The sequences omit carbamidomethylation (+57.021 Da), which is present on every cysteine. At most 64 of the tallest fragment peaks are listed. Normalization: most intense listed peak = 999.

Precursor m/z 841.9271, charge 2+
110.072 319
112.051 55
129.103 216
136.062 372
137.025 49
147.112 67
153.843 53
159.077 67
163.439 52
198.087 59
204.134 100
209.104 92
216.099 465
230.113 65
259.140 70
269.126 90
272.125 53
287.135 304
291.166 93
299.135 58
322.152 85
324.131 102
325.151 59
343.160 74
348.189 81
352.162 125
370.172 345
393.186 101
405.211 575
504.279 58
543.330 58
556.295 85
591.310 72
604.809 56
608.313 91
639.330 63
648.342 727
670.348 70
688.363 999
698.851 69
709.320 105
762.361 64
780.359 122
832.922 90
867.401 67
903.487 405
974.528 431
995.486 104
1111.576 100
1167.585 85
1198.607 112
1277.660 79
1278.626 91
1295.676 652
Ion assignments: [(147.112, "y1 +K"), (204.134, "y2 +G"), (291.166, "y3 +S"), (348.189, "y4 +G"), (405.211, "y5 +G"), (504.279, "y6 +V"), (591.310, "y7 +S"), (688.363, "y8 +P"), (903.487, "y10 +SK"), (974.528, "y11 +A"), (1111.576, "y12 +H"), (556.295, "y12++"), (1198.607, "y13 +S"), (1295.676, "y14 +P"), (648.342, "y14++"), (698.851, "y15++ +T"), (159.077, "b2 +TG"), (216.099, "b3 +G"), (287.135, "b4 +A"), (709.320, "b8"), (780.359, "b9 +A"), (867.401, "b10 +S"), (995.486, "b11 +K"), (1278.626, "b14 +PSV"), (129.103, "y1-H2O"), (670.348, "y8-H2O"), (1277.660, "y14-H2O"), (639.330, "y14-H2O++"), (198.087, "b3-H2O"), (269.126, "b4-H2O"), (370.172, "b5-H2O"), (762.361, "b9-H2O"), (259.140, "a4"), (832.922, "precursor-H2O++"), (209.104, "internal HA"), (230.113, "internal GAT"), (322.152, "internal PSH"), (393.186, "internal PSHA"), (608.313, "internal PSHASK"), (110.072, "imm H")]
Top hit: TGGATPSHASKPSVGGSGK - secure, 99%
PTMs: none
Monoisotopic mass: 1681.8384 Da
Mass error: +0.8 ppm
Cleavages seen: 17 of 18
Protein match: Fimbrin (fim, Q7RVP7)
Protein's organism: Neurospora crassa
Order not shown by the fragments: T1-G2

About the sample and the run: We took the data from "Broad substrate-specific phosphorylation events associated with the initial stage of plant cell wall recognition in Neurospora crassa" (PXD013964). The origin of the sample is Neurospora crassa. The protease here was trypsin. The experiment used Q Exactive as its mass spectrometer.